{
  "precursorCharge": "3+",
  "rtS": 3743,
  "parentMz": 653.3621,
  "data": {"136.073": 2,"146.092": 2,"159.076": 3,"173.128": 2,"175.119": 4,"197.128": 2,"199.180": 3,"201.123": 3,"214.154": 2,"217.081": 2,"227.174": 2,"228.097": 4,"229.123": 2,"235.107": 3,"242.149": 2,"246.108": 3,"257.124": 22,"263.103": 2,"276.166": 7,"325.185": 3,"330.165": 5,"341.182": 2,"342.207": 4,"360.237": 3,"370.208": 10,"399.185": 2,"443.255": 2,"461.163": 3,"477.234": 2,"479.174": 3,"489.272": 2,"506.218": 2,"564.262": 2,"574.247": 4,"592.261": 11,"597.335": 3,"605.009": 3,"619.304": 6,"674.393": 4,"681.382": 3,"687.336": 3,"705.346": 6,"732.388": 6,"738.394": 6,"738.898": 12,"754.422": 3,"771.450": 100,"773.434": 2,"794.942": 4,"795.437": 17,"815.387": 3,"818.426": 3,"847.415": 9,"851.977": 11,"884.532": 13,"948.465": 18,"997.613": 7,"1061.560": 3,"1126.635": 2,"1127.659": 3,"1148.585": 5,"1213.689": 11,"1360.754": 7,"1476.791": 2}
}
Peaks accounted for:
175.119  y1 +R
360.237  y3 +GK
489.272  y4 +E
674.393  y6 +GK
771.450  y7 +P
884.532  y8 +I
997.613  y9 +L
1213.689  y11 +SE
1360.754  y12 +F
738.394  y13 2+ +D
794.942  y14 2+ +I
257.124  b3 +GAQ
370.208  b4 +L
754.422  y7-NH3
815.387  b8-NH3
199.180  internal LI-CO
214.154  internal QL-CO
217.081  internal SE
227.174  internal LI
235.107  internal FS
242.149  internal QL
263.103  internal DF
330.165  internal SEL
477.234  internal FSEL
479.174  internal DFSE
597.335  internal PGKEGK
Interpretation: GAQLIDFSELIPGKEGKR
Reliability: almost certain
Mods: none; Theoretical neutral mass: 1957.0633 Da; Mass error: +0.6 ppm; Matched intensity: 56%; Cleavages seen: 12 of 17; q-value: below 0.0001; Precursor neutral mass: 1957.064 Da
Likely also present: SASLTDLLDDTR (2+, m/z 653.83): b2 159.076, b3 246.108, y2 276.166, y4 506.218, y5 619.304, y6 732.388, y7 847.415, y8 948.465, y10 1148.585

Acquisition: The origin of the sample is Sordaria macrospora. The peptides come from proteins digested with trypsin.